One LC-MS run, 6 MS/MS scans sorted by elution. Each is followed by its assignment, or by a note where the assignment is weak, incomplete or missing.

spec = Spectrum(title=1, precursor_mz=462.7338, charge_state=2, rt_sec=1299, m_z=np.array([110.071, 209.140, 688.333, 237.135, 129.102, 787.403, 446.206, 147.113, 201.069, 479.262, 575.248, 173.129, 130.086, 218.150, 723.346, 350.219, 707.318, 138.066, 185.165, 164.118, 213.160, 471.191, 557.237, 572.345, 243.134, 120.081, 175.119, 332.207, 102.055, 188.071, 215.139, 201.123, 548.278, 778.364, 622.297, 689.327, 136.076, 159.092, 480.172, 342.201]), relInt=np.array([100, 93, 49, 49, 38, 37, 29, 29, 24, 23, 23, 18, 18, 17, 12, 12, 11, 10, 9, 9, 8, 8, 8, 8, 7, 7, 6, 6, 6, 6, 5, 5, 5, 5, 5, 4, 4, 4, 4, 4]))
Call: HVIEC[+125.0477]AK (90%)
Fragment ions: 102.055 (E immonium); 110.071 (H immonium); 129.102 (y1-H2O); 130.086 (y1-NH3); 147.113 (y1); 185.165 (int(VI-CO)); 201.123 (y2-NH3); 209.140 (a2); 213.160 (int(VI)); 215.139 (int(IE-CO)); 218.150 (y2); 237.135 (b2); 243.134 (int(IE)); 332.207 (b3-H2O); 342.201 (int(VIE)); 350.219 (b3); 446.206 (y3); 471.191 (int(IEC[+125.0477])); 479.262 (b4); 557.237 (y4-H2O); 575.248 (y4); 688.333 (y5); 707.318 (b5); 787.403 (y6)

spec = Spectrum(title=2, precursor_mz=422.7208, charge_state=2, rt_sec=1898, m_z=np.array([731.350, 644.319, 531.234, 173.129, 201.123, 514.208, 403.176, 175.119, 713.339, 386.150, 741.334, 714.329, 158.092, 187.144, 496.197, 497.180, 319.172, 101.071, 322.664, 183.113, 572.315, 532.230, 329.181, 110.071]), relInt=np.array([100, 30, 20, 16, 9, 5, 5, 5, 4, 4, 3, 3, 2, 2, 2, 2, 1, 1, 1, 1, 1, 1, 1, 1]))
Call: LSGLC[+125.0477]AR (65%) / LSLGC[+125.0477]AR (15%) / LSGLAC[+125.0477]R (5%)
Fragment ions, taking the likeliest candidate: 158.092 (y1-NH3); 173.129 (a2); 175.119 (y1); 183.113 (b2-H2O); 201.123 (b2); 322.664 (y5^2+); 644.319 (y5); 713.339 (y6-H2O); 714.329 (y6-NH3); 731.350 (y6)

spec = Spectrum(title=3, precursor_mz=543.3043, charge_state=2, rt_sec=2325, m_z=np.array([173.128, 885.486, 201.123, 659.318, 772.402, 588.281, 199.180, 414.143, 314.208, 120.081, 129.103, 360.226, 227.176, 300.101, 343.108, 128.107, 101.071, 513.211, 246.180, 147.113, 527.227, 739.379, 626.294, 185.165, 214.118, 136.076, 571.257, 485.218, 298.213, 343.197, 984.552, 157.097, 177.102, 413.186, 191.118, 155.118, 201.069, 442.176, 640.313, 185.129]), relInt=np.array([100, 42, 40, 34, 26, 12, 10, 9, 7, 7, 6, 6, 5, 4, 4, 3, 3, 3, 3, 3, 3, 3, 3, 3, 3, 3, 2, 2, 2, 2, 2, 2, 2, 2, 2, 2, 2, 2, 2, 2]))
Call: TVLIAC[+125.0477]NVK (90%)
Fragment ions: 129.103 (y1-H2O); 147.113 (y1); 173.128 (a2); 185.129 (int(IA)); 199.180 (int(LI-CO)); 201.123 (b2); 214.118 (int(NV)); 227.176 (int(LI)); 246.180 (y2); 298.213 (int(LIA)); 300.101 (int(AC[+125.0477])); 314.208 (b3); 343.108 (int(C[+125.0477]N)); 343.197 (y3-NH3); 360.226 (y3); 413.186 (int(IAC[+125.0477])); 414.143 (int(AC[+125.0477]N)); 442.176 (int(C[+125.0477]NV)); 513.211 (int(AC[+125.0477]NV)); 527.227 (int(IAC[+125.0477]N)); 571.257 (y4-NH3); 588.281 (y4); 659.318 (y5); 772.402 (y6); 885.486 (y7); 984.552 (y8)

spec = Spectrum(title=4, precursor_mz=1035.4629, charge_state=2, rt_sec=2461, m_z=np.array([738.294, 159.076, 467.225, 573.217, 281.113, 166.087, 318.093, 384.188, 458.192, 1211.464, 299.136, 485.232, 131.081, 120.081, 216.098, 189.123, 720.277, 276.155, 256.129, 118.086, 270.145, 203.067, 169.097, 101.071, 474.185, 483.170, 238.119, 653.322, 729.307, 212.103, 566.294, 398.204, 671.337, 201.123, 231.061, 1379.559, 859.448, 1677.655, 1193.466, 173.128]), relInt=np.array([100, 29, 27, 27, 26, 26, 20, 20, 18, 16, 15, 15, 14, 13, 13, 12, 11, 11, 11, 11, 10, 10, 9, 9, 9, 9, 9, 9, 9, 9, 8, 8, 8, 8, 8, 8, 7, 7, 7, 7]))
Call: unknown

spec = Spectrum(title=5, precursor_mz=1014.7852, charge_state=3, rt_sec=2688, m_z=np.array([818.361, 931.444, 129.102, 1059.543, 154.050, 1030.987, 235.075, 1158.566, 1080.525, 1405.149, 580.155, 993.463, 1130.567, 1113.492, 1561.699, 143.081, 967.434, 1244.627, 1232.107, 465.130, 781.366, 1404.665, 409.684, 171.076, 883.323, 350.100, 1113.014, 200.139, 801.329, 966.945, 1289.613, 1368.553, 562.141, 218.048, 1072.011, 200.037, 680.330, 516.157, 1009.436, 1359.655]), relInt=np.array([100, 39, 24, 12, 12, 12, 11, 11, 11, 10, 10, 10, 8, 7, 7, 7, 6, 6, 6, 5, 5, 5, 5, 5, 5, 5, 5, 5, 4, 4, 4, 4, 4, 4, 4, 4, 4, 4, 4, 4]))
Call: SM[+15.9949]DDDFGVVKEEISDDNAKLPC[+125.0477]FNGR (90%)
Fragment ions: 171.076 (b2-CH4SO); 200.139 (int(AK)); 235.075 (b2); 350.100 (b3); 409.684 (y6^2+); 465.130 (b4); 516.157 (b5-CH4SO); 562.141 (b5-H2O); 580.155 (b5); 680.330 (y11^2+); 781.366 (y13^2+); 801.329 (y6-NH3); 818.361 (y6); 883.323 (b8); 931.444 (y7); 966.945 (y16^2+); 1030.987 (y17^2+); 1059.543 (y8); 1072.011 (y18-NH3^2+); 1080.525 (y18^2+); 1113.014 (b20^2+); 1130.567 (y9); 1158.566 (y20^2+); 1232.107 (y21^2+); 1244.627 (y10); 1289.613 (y22^2+); 1359.655 (y11); 1368.553 (b12); 1404.665 (y24^2+); 1561.699 (y13)

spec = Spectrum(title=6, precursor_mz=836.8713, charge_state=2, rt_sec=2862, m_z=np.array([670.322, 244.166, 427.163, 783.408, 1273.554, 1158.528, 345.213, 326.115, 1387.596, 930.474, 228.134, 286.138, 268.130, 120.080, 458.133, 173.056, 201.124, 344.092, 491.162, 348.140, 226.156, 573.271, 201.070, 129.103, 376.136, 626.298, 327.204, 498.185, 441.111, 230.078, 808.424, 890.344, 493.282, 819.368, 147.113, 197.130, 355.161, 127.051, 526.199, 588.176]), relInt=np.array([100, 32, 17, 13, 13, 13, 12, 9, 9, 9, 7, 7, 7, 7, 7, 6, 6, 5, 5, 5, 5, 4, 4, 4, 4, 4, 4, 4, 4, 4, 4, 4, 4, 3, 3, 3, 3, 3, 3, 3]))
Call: GDLNDC[+125.0477]FIPC[+125.0477]TPK (90%)
Fragment ions: 120.080 (F immonium); 129.103 (y1-H2O); 147.113 (y1); 173.056 (b2); 226.156 (y2-H2O); 228.134 (int(LN)); 230.078 (int(ND)); 244.166 (y2); 268.130 (b3-H2O); 286.138 (b3); 326.115 (int(PC[+125.0477])); 327.204 (y3-H2O); 344.092 (int(DC[+125.0477])); 345.213 (y3); 427.163 (int(PC[+125.0477]T)); 458.133 (int(NDC[+125.0477])); 491.162 (int(DC[+125.0477]F)); 498.185 (b5-NH3); 573.271 (y4); 670.322 (y5); 783.408 (y6); 890.344 (b7); 930.474 (y7); 1158.528 (y8); 1273.554 (y9); 1387.596 (y10)

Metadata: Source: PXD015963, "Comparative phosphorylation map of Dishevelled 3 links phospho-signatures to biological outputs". Sample source (organism): Homo sapiens. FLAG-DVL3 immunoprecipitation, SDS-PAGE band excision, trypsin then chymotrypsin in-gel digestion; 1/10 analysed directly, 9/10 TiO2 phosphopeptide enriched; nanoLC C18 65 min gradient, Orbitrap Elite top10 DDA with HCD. Conditions of this sample: strain: HEK293T; material: cells, anti-FLAG immunoprecipitate (DVL3 gel band); genotype: FLAG-DVL3 overexpression; treatment: RIPK4 co-expression; extract: unenriched digest. Proteins were proteolysed with trypsin. Instrument: LTQ Orbitrap Elite, HCD.